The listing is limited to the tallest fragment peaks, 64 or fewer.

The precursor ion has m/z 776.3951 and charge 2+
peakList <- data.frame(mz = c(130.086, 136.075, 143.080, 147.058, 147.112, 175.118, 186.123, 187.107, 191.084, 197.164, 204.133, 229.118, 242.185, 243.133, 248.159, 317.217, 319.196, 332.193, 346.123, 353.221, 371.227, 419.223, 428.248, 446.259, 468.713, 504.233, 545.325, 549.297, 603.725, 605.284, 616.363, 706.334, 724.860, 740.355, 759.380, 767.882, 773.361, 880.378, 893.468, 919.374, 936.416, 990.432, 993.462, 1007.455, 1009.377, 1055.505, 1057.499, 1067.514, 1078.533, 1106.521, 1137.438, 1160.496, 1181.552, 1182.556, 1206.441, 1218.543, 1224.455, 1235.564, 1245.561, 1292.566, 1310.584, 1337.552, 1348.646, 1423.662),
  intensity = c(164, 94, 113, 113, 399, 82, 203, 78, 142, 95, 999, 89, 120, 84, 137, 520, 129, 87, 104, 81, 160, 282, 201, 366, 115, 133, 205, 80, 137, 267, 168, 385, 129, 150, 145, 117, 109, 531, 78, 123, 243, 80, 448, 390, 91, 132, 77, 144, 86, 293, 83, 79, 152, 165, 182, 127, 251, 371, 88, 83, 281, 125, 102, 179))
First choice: KLENC(+71.04)NYAVELGK
Probability correct: 0.90
Formula: C67H110N18O22S | Theoretical neutral mass: 1550.7763 Da | Explained intensity: 58% | Measured neutral mass: 1550.776 Da
Assigned peaks: {"y1-NH3": 130.086, "imm. Y": 136.075, "y1": 147.112, "y2-H2O": 186.123, "y2-NH3": 187.107, "y2": 204.133, "VE internal": 229.118, "b2": 242.185, "LE internal": 243.133, "y3": 317.217, "b3-H2O": 353.221, "b3": 371.227, "y4-H2O": 428.248, "y4": 446.259, "b7²⁺": 468.713, "b8²⁺": 504.233, "y5": 545.325, "y6": 616.363, "prec-NH3²⁺": 767.882, "b6": 773.361, "y8": 893.468, "b7": 936.416, "b8-NH3": 990.432, "b8": 1007.455, "y9": 1067.514, "a9": 1078.533, "b9": 1106.521, "y10": 1181.552, "y10 iso1": 1182.556, "b10-NH3": 1218.543, "b10": 1235.564, "y11": 1310.584, "b11": 1348.646}

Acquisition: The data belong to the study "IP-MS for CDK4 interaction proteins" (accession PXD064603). The sample under study is from Homo sapiens. Sample conditions: strain: HEK-293T; material: cells; genotype: Flag empty vector; treatment: anti-Flag immunoprecipitation; time: 48 h after transfection; extract: Flag M2-agarose pull-down, SDS-PAGE. Protein digestion was performed with trypsin. The instrument was Orbitrap Fusion Lumos, and the fragmentation method was HCD.